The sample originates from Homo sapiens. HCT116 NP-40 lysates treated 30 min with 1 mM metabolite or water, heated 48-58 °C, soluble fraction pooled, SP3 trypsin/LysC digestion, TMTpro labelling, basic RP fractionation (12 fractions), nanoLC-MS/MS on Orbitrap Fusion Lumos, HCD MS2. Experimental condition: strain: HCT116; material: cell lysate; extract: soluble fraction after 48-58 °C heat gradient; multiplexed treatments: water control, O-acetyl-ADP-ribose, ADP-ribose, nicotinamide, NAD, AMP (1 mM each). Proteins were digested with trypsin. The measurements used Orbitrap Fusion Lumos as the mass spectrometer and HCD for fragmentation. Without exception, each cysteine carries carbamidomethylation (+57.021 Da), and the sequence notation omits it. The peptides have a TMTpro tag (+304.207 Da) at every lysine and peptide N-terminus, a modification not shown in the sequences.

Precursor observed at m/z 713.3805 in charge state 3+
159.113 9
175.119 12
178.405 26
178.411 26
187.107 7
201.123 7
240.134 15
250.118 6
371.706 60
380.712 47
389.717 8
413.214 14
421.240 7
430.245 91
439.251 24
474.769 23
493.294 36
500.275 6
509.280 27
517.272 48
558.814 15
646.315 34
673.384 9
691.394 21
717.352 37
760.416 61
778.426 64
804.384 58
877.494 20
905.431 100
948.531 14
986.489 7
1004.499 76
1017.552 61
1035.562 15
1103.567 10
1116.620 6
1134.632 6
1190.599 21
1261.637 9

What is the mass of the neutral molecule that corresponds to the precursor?
First m/z − 1.00728, then × 3: 2137.120 Da.

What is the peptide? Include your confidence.
STPTSVASVVTSAESPASR
Conf.: 0.99

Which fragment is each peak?
905.431 = y9 | 430.245 = y4 | 1004.499 = y10 | 778.426 = b5 | 760.416 = b5-H2O | 1017.552 = b8-H2O | 804.384 = y8 | 517.272 = y5 | 717.352 = y7 | 493.294 = b2 | 646.315 = y6 | 1190.599 = y12 | 691.394 = b4 | 877.494 = b6 | 1035.562 = b8 | 413.214 = y4-NH3 | 948.531 = b7 | 175.119 = y1 | 1103.567 = y11 | 1261.637 = y13 | 673.384 = b4-H2O | 159.113 = int SV-CO | 986.489 = y10-H2O | 187.107 = int SV | 201.123 = int VT | 1134.632 = b9 | 1116.620 = b9-H2O